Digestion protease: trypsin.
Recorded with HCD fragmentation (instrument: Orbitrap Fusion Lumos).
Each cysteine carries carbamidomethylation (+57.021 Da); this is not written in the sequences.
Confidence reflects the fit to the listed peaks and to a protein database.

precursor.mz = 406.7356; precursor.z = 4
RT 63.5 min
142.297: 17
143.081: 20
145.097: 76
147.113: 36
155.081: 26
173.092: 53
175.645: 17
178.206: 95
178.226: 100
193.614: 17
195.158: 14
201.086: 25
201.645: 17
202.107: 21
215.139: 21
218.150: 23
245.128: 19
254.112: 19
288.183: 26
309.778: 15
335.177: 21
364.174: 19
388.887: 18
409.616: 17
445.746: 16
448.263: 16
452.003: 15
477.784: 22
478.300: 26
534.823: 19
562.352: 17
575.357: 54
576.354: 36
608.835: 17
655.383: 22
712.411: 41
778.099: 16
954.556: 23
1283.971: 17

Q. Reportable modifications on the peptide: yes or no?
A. Yes. The peptide carries the following: a diglycine remnant of ubiquitin on K8.

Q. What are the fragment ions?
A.
a2 145.097
y1 147.113
b2-H2O 155.081
b2 173.092
y2 218.150
y5++ 288.183
y7++ 477.784
y4 478.300
y5 575.357
y10++ 655.383
y6 712.411
y7 954.556

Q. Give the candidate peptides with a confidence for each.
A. ATAAELLK[GG]HPFLAK (high, 99%)

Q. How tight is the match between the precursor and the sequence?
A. That is an error of -0.7 ppm, since the calculated m/z is 406.7359.

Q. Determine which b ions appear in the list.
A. b2.

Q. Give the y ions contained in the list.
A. y1, y2, y4, y5, y6, y7 and y10.

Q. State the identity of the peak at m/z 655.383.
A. The ion observed at m/z 655.383 is y10++. It represents the last 10 residues (ELLKHPFLAK), charge 2+.